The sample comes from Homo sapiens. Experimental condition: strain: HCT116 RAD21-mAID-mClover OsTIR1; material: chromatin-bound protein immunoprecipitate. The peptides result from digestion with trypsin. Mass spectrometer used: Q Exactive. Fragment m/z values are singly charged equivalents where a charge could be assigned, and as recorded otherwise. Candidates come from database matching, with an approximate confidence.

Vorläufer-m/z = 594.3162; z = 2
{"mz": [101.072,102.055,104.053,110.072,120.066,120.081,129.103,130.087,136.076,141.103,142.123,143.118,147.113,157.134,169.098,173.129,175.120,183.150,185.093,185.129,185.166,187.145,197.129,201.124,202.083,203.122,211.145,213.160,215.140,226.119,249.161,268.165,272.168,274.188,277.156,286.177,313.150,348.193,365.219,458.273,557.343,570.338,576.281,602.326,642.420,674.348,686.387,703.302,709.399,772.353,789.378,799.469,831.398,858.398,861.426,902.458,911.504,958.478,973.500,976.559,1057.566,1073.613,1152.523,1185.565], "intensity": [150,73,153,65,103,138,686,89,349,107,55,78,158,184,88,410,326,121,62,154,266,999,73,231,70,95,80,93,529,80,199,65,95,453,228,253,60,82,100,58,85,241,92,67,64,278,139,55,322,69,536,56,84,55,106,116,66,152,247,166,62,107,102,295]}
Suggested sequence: TISEKEDLPR
Match probability: 90%
Formula: C50H86N14O19
Cleavages seen: 3 of 9
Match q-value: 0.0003
Source protein: Protein BCAP (ODF2L, Q9ULJ1)
Measured neutral mass: 1186.618 Da
Order not fixed by the main ion series: T1-I2, S3-L8
Labelled peaks: a2+ at 187.15 | b2+ at 215.14 | y1+ at 175.12 | y8+ at 973.50 | y2+ at 272.17 | E immonium at 102.06 | b2-H2O+ at 197.13